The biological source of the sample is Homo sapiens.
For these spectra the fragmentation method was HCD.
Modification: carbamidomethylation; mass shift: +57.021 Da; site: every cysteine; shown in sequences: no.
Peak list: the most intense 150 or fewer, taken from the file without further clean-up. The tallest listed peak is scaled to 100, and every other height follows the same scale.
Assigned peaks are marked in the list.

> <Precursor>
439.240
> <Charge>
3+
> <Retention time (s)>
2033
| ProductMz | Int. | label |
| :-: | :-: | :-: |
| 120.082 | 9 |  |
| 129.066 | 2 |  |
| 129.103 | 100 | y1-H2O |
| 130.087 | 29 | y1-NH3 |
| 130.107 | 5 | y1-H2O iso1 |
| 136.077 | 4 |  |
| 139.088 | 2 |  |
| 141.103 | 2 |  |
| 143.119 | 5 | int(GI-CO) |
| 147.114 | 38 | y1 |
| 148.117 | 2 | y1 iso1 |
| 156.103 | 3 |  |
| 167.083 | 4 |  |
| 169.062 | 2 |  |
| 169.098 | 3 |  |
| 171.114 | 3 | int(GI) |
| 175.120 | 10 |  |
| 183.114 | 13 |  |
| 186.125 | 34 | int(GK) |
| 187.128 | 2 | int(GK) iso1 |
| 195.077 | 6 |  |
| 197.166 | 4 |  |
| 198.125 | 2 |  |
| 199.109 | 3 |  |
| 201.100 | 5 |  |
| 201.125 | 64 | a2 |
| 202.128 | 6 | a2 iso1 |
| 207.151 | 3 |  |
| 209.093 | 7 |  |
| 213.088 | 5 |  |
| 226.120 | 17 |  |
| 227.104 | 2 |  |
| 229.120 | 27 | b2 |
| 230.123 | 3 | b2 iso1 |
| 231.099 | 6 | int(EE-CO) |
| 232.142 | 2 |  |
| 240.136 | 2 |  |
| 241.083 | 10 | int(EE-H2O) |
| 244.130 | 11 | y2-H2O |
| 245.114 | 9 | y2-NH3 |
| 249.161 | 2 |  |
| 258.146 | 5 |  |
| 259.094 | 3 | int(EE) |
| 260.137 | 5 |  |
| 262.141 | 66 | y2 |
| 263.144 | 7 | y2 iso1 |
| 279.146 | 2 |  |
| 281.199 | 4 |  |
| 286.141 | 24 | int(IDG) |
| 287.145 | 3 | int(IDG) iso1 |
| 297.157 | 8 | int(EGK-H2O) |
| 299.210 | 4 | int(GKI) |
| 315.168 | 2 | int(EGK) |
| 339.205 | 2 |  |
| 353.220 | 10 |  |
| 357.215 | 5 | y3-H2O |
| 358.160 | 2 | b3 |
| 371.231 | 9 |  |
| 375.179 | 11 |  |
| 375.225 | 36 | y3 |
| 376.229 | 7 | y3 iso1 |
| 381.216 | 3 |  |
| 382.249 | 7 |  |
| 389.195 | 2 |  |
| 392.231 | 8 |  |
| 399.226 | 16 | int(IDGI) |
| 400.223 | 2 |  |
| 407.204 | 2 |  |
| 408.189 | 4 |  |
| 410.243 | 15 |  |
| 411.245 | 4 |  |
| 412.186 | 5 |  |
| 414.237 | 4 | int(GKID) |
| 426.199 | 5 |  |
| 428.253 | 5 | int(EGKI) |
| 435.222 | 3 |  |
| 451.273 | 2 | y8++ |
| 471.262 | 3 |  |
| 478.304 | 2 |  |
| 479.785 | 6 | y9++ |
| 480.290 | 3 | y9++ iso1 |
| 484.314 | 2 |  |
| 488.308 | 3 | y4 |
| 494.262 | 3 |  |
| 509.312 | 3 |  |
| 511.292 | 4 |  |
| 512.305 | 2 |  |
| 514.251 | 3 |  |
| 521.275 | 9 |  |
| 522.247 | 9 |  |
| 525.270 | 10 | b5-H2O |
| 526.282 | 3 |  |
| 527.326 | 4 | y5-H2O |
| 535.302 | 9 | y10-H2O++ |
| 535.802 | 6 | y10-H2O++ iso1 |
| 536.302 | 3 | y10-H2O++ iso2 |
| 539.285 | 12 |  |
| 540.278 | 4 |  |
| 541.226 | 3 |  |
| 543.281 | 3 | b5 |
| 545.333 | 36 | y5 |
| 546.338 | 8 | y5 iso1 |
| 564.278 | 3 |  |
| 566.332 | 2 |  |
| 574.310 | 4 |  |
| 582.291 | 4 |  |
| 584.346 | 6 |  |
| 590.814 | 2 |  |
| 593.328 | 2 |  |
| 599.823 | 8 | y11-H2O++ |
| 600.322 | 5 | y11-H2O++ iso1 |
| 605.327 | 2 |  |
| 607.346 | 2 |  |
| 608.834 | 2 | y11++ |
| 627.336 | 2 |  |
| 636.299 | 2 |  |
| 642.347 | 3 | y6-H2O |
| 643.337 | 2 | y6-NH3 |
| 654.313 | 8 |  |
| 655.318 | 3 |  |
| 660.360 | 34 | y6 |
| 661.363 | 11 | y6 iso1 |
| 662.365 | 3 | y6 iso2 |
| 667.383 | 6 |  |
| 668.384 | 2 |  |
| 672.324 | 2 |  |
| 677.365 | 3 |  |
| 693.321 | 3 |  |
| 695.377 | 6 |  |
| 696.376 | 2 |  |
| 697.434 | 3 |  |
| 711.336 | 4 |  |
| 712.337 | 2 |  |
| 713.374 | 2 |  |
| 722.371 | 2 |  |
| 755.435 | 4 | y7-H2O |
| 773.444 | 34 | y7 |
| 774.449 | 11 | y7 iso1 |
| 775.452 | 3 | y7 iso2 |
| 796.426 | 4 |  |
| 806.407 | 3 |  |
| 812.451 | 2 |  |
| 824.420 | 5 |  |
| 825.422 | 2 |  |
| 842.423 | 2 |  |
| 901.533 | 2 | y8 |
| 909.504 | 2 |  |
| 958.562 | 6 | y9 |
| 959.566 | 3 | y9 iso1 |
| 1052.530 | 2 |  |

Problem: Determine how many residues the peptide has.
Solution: Residues: 12.

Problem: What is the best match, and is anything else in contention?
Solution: VEEGKIDGIIDK
Posterior probability: 0.90
Other contenders: none close

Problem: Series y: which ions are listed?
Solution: y1, y2, y3, y4, y5, y6, y7, y8, y9 and y11.